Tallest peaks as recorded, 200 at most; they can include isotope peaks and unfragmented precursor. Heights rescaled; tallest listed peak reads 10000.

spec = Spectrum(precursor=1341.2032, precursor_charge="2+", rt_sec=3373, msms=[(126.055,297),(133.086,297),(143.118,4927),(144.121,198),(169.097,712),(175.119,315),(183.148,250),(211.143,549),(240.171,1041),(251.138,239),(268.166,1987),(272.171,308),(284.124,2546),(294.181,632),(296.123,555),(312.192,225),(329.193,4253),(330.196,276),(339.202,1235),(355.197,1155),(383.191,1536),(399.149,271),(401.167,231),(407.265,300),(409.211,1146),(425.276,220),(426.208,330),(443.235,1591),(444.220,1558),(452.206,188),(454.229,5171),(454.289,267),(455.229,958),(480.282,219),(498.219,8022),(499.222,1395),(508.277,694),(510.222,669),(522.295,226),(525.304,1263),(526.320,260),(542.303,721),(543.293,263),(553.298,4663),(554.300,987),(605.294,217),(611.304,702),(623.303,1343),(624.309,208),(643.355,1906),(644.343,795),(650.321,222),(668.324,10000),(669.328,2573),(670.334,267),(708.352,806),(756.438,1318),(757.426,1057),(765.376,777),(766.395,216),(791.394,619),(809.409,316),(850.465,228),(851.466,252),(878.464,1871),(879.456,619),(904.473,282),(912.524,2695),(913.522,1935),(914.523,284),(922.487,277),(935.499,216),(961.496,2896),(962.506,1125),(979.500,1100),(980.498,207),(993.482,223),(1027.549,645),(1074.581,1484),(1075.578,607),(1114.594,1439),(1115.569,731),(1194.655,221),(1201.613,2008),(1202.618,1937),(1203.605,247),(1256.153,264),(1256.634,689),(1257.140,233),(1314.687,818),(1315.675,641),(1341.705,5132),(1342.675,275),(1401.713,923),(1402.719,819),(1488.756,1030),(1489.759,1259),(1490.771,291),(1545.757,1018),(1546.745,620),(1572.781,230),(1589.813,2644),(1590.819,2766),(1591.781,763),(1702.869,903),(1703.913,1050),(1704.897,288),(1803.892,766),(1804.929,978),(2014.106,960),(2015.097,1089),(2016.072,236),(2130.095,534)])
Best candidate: (+57.02)-IPADVDPLTITSSLSSDGVLTVNGPR (0.90)
Share of listed intensity explained: 74% | Backbone bonds with an ion: 24 of 25 | Protein: Alpha-crystallin B chain (CRYAB, P02511) | Species: Homo sapiens | Observed mass: 2680.392 Da
Ion assignments: 143.118 = a1; 144.121 = a1 M+1; 169.097 = internal PA; 175.119 = y1; 183.148 = internal PL-CO; 211.143 = internal PL; 240.171 = a2; 268.166 = b2; 272.171 = y2; 284.124 = internal PAD; 294.181 = internal PLT-H2O; 312.192 = internal PLT; 329.193 = y3; 330.196 = y3 M+1; 339.202 = b3; 383.191 = internal PADV; 401.167 = internal ADVD; 425.276 = internal PLTI; 426.208 = y4-NH3; 443.235 = y4; 454.229 = b4; 455.229 = b4 M+1; 498.219 = internal PADVD; 499.222 = internal PADVD M+1; 525.304 = a5; 526.320 = internal PLTIT; 542.303 = y5; 553.298 = b5; 554.300 = b5 M+1; 643.355 = y6; 650.321 = b6-H2O; 668.324 = b6; 669.328 = b6 M+1; 670.334 = b6 M+2; 756.438 = y7; 765.376 = b7; 850.465 = a8; 878.464 = b8; 912.524 = y9; 913.522 = y9 M+1; 914.523 = y9 M+2; 961.496 = b9-H2O; 962.506 = b9-H2O M+1; 979.500 = b9; 980.498 = b9 M+1; 1027.549 = y10; 1074.581 = b10-H2O; 1075.578 = b10-H2O M+1; 1114.594 = y11; 1201.613 = y12; 1202.618 = y12 M+1; 1256.153 = y25^2; 1314.687 = y13; 1401.713 = y14; 1402.719 = y14 M+1; 1488.756 = y15; 1489.759 = y15 M+1; 1490.771 = y15 M+2; 1572.781 = y16-NH3; 1589.813 = y16; 1590.819 = y16 M+1

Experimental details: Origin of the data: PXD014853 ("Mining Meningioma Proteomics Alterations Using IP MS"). Organism of origin: Homo sapiens. Protease: trypsin. Which instrument and fragmentation? Q Exactive and HCD.